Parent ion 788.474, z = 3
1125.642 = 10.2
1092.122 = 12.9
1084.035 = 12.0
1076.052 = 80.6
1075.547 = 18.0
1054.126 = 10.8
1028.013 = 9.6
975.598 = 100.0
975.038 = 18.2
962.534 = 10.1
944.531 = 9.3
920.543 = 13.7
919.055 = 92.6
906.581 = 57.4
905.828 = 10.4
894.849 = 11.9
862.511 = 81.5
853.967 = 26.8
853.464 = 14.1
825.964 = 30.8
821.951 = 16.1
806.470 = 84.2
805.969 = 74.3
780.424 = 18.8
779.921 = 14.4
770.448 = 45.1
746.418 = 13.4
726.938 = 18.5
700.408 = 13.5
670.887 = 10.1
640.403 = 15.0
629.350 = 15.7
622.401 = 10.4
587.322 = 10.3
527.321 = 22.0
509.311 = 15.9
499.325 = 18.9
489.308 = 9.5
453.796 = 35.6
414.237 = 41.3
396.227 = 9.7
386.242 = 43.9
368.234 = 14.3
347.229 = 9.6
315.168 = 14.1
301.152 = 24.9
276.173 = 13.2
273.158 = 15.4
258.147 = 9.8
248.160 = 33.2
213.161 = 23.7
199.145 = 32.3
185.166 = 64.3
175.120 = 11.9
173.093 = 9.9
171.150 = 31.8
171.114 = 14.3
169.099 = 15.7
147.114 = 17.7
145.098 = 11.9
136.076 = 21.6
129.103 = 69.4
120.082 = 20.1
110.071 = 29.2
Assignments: y1-H2O = 129.103; y1 = 147.114; b2 = 171.114; y2 = 248.160; b3 = 258.147; GSGV internal = 301.152; b4 = 315.168; y3 = 347.229; a5 = 386.242; b5-H2O = 396.227; b5 = 414.237; y5 = 489.308; a6 = 499.325; b6-H2O = 509.311; b6 = 527.321; b7-H2O = 622.401; b7 = 640.403; y14²⁺ = 726.938; y15²⁺ = 770.448; y16²⁺ = 805.969; y16²⁺ iso1 = 806.470; y17²⁺ = 862.511; y18²⁺ = 919.055; y19²⁺ = 975.598
Match: LGSGVILLASPVGERVNLVAAVTK, 99%
Modifications: none
Monoisotopic mass: 2362.3948 Da
Explained intensity: 52%
Backbone bonds with an ion: 13 of 23
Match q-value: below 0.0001
Protein: Alanine--tRNA ligase (alaS, A0A1M6ID53)
Order not shown by the fragments: L1-G2, P11-V19

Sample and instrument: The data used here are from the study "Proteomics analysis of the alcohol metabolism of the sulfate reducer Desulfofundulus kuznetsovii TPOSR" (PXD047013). The sample material stems from Desulfofundulus sp. TPOSR. The sample: strain: TPOSR (DSM 110707); genome: GCF_011393055.1; material: cells; treatment: lactate (20 mM) as electron donor; time: mid-exponential phase. Digestion: trypsin. Fragmentation by HCD; spectra measured on Orbitrap Exploris 480.